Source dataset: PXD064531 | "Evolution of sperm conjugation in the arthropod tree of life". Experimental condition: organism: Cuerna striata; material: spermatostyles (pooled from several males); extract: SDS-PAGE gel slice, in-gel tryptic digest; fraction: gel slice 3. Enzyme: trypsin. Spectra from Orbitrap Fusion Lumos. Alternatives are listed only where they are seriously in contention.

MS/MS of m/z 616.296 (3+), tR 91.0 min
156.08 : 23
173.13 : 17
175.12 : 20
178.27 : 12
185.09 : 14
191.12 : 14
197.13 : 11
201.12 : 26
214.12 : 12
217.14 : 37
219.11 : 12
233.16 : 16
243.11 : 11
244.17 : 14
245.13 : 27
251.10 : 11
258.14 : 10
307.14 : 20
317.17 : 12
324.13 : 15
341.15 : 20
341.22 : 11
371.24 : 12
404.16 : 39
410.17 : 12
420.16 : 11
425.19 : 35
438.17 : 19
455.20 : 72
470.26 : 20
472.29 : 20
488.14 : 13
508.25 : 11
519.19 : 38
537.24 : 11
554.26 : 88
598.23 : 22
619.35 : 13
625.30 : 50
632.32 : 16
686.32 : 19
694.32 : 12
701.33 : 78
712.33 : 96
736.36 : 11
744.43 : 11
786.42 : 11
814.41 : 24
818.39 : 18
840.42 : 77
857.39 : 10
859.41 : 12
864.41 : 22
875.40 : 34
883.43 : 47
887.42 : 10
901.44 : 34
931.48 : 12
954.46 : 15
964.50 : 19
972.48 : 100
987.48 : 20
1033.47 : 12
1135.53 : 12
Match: KYFDFLSAYSAVNQGH - almost certain
Calculated monoisotopic mass: 1845.8686 Da | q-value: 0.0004 | Observed mass: 1845.866 Da | Cleavage: one end was not made by the enzyme
Fragment assignments: 156.08 -> y1, 173.13 -> LS-CO internal, 201.12 -> LS internal, 214.12 -> VN internal, 243.11 -> NQ internal, 251.10 -> YS internal, 258.14 -> SAV internal, 324.13 -> y3-NH3, 341.15 -> y3, 410.17 -> FDF internal, 438.17 -> y4-NH3, 455.20 -> y4, 537.24 -> b4-NH3, 554.26 -> b4, 625.30 -> y6, 701.33 -> b5, 712.33 -> y7, 814.41 -> b6, 857.39 -> y8-H2O, 875.40 -> y8, 883.43 -> b7-H2O, 901.44 -> b7, 954.46 -> b8-H2O, 972.48 -> b8, 1033.47 -> y10, 1135.53 -> b9